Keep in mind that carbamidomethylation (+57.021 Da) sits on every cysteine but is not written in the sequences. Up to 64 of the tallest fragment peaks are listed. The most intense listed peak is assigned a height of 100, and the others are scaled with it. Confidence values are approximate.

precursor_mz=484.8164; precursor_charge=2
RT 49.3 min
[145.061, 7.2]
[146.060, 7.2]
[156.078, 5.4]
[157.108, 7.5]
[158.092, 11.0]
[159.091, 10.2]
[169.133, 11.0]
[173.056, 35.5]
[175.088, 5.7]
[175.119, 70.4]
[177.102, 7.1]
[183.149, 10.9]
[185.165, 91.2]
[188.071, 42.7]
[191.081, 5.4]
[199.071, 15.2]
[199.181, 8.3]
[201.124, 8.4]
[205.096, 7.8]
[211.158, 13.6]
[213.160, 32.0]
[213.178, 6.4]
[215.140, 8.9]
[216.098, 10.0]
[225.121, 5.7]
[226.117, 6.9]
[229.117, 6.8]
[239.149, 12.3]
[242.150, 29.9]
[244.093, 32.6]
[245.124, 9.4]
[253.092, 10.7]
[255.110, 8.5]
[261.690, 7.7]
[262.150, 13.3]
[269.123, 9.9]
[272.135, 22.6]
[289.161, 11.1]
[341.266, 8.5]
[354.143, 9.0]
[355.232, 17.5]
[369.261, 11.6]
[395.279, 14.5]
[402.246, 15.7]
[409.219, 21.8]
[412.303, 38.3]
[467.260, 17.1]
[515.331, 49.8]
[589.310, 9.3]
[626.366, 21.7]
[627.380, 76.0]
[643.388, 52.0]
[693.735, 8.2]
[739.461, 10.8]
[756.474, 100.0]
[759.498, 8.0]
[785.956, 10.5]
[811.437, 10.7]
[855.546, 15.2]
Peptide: LVLQLINR 99%
Formula: C44H81N13O11
Monoisotopic mass: 967.6179 Da
Matched intensity: 48%
Backbone bonds with an ion: 7 of 7
Organism: Madurella mycetomatis
Measured neutral mass: 967.618 Da
Order not shown by the fragments: none
Assigned peaks:
175.119,y1
289.161,y2
402.246,y3
515.331,y4
643.388,y5
756.474,y6
855.546,y7
213.160,b2
157.108,y1-H2O
158.092,y1-NH3
272.135,y2-NH3
626.366,y5-NH3
185.165,a2
242.150,int. LQ
355.232,int. LQL

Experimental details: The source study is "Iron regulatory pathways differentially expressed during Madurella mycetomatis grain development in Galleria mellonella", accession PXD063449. Taxon: Madurella mycetomatis. Conditions of this sample: strain: MM55; material: mycelia; treatment: iron limitation; time: 7 days; medium: iron-deplete yeast nitrogen base with glucose and glutamine, pH 6.5; extract: SDS lysate, FASP tryptic digest. The protease used was trypsin. Acquisition: HCD on Q Exactive.